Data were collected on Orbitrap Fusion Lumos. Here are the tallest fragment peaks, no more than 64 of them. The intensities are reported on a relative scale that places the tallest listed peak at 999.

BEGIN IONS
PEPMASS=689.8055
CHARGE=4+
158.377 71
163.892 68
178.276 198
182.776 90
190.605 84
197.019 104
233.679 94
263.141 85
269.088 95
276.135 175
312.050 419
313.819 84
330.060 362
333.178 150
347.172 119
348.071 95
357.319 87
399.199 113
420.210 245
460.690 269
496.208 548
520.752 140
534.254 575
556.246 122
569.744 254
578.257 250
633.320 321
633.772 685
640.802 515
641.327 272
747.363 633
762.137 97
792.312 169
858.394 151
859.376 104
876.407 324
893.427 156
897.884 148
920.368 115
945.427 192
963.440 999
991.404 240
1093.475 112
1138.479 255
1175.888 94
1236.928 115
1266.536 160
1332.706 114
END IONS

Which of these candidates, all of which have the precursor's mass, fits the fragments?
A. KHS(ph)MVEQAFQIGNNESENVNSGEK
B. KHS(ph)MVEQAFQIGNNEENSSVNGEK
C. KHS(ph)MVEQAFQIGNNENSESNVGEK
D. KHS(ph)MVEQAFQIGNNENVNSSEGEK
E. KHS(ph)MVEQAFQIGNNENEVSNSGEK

Which one? A, KHS(ph)MVEQAFQIGNNESENVNSGEK. Matched b and y ions: 16 for A, 12 for B, 12 for C, 11 for D and 13 for E.

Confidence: 0.99
Peak annotations:
963.44 y9
633.77 b10²⁺
747.36 y7
534.25 y5
496.21 b8²⁺
876.41 y8
633.32 y6
641.33 b11-H3PO4²⁺
460.69 b7²⁺
1138.48 b9
569.74 b9²⁺
420.21 y4
991.40 b8
945.43 y9-H2O
276.14 int(FQ)
792.31 b6
1266.54 b10
893.43 b8-H3PO4
858.39 y8-H2O
333.18 y3
520.75 b9-H3PO4²⁺
347.17 int(QAF)
920.37 b7
399.20 int(IGNN)
859.38 y8-NH3